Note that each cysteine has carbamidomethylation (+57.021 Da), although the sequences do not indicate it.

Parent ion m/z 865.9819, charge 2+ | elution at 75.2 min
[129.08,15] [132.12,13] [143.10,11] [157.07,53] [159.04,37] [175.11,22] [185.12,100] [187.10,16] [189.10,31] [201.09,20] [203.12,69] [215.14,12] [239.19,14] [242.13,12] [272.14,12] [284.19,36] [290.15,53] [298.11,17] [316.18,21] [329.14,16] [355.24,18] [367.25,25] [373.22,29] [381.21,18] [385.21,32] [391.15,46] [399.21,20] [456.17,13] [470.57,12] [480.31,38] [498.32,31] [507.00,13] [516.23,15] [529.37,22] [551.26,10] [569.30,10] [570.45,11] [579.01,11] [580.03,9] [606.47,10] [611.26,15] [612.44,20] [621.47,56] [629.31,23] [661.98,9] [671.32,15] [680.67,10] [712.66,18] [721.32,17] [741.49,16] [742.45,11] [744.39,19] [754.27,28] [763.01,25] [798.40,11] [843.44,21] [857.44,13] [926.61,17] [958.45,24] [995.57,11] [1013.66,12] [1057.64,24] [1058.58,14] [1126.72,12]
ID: AIVTLKDGQSIDVTTGI (confidence 0.99)
Mods: none | Elemental formula: C75H131N19O27 | Mass error: +1.8 ppm | Cleavages seen: 14 of 16 | Source protein: Large ribosomal subunit protein uL23 (rplW, A0A147ITH0) | Stretches of unproven order: A1-I2, K6-D7
Identified fragments:
- b2, 185.12
- b12(2+), 621.47
- a2, 157.07
- y3, 290.15
- y4, 391.15
- b5-H2O, 480.31
- b3, 284.19
- b4, 385.21
- b5, 498.32
- y2, 189.10
- y4-H2O, 373.22
- b4-H2O, 367.25
- b9, 926.61
- b7, 741.49
- y1, 132.12
- b10, 1013.66
- y3-H2O, 272.14
- b11, 1126.72
- b10-H2O, 995.57
- b8, 798.40

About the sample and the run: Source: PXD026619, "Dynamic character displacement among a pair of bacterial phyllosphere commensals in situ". Organisms in this study: Rhizobium sp. Leaf68 and Sphingomonas sp. Leaf257. Digested with trypsin. For these measurements the instrument was Orbitrap Fusion and fragmentation was done by HCD. Fragment m/z values are accurate only to about 0.5.